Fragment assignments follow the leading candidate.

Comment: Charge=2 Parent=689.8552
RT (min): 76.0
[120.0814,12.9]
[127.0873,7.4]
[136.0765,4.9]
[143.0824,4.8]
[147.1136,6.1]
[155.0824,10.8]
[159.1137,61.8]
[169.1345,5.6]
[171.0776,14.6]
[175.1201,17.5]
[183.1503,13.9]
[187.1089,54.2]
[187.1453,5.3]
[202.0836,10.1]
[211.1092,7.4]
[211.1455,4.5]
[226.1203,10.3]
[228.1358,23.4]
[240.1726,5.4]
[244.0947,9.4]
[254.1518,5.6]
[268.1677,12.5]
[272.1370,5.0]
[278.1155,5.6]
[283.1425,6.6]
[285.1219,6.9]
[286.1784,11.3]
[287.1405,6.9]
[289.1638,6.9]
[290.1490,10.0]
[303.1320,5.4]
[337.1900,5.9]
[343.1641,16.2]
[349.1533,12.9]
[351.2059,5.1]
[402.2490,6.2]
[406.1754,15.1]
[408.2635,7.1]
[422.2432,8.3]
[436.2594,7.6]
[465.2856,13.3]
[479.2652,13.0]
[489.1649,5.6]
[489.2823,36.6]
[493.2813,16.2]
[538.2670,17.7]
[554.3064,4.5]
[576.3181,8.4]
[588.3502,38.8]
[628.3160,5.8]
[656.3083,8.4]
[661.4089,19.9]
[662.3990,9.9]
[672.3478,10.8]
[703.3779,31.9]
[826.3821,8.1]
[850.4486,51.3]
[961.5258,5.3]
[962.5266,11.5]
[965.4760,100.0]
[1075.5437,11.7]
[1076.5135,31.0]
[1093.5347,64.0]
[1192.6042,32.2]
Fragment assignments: y1 +R 175.1201 | y2 +N 289.1638 | y3 +L 402.2490 | y4 +S 489.2823 | y5 +V 588.3502 | y6 +D 703.3779 | y7 +F 850.4486 | y8 +D 965.4760 | y9 +Q 1093.5347 | y10 +V 1192.6042 | b2 +SV 187.1089 | b3 +V 286.1784 | y2-NH3 272.1370 | y9-NH3 1076.5135 | y9-H2O++ 538.2670 | b3-H2O 268.1677 | a2 159.1137 | VQ internal 228.1358 | QD internal 244.0947 | VQD internal 343.1641 | imm. F 120.0814
Candidate sequences:
* SVVQDFDVSLNR - 0.99
PTMs: none; Theoretical neutral mass: 1377.6888 Da; Precursor mass error: +5.1 ppm; Share of listed intensity explained: 63%; Protein's organism: Homo sapiens; Cleavage: one end was not made by the enzyme; Order taken from the database: S1-V2

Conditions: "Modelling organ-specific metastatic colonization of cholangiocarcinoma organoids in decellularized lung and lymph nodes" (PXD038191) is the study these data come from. Source organism: Homo sapiens. Conditions of this sample: material: decellularized lung tissue. Digested with trypsin. Mass spectrometer Orbitrap Fusion Lumos, fragmentation HCD.